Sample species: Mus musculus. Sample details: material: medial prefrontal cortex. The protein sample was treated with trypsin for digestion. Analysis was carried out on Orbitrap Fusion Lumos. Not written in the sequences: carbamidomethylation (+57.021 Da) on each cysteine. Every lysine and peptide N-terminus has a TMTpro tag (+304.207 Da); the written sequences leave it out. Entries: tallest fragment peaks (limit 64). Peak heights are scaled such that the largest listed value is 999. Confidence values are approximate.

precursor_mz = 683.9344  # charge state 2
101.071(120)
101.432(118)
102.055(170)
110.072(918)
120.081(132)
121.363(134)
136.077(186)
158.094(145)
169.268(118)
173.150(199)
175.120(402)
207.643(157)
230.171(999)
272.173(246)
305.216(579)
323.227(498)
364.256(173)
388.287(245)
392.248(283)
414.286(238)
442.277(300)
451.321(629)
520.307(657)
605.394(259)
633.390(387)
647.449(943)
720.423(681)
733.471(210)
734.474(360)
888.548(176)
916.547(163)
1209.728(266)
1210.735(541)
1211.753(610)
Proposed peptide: SQLSPVK 0.95
Modified residues: only the fixed ones; Theoretical neutral mass: 1365.8477 Da; Precursor mass error: +4.8 ppm; Explained intensity: 44%; Protein match: Translation initiation factor IF-2, mitochondrial (Mtif2, Q91YJ5); Protein positions: 80-86; Protein's organism: Mus musculus; Residues the ladder does not order: P5-V6
Fragment assignments: 101.07 imm Q, 305.22 intact tag, 364.26 a1, 392.25 b1, 451.32 y1, 520.31 b2, 605.39 a3, 633.39 b3, 647.45 y3, 720.42 b4, 734.47 y4, 888.55 a6, 916.55 b6